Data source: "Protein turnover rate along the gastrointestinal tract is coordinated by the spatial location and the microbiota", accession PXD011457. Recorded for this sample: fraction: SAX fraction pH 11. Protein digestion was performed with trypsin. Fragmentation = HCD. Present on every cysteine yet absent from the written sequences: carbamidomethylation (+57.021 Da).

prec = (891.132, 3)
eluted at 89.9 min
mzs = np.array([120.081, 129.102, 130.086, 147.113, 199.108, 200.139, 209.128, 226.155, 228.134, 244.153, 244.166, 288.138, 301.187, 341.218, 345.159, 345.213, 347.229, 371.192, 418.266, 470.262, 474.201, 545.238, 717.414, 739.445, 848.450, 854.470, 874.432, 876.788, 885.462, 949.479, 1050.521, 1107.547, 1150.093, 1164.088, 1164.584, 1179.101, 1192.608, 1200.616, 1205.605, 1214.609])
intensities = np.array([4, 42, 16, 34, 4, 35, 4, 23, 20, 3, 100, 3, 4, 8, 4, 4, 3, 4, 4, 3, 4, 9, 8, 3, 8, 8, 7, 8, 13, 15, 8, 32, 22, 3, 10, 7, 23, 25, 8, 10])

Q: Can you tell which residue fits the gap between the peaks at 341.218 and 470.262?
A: A residue mass of 129.043, that of glutamate (E), matches the observed gap of 129.044.

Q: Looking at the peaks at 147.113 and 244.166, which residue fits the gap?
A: They sit 97.053 apart, and that matches proline (P) (residue mass 97.053).

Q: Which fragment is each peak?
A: 147.113 -> y1 +K, 244.166 -> y2 +P, 345.213 -> y3 +T, 228.134 -> b2 +NI, 341.218 -> b3 +I, 470.262 -> b4 +E, 739.445 -> b6 +LR, 854.470 -> b7 +D, 949.479 -> b16^2+, 1050.521 -> b18^2+ +TT, 1107.547 -> b19^2+ +N, 1164.088 -> b20^2+ +L, 1214.609 -> b21^2+ +T, 129.102 -> y1-18, 130.086 -> y1-17, 226.155 -> y2-18, 1205.605 -> b21-18^2+, 200.139 -> a2, 885.462 -> prec-17^3+, 199.108 -> internal TP, 120.081 -> immonium F

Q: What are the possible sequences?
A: NIIELRDNFNNSPRVDTTNLTPK, 99%

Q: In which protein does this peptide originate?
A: Calcium-activated chloride channel regulator 4A (Clca4a, Q6Q473), residues 797 to 819.

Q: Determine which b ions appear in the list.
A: b2, b3, b4, b6, b7, b16, b18, b19, b20 and b21.

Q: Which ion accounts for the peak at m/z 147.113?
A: m/z 147.113 represents y1, namely the last residue (K), charge 1+.

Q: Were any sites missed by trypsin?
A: 2, after R6 and R14.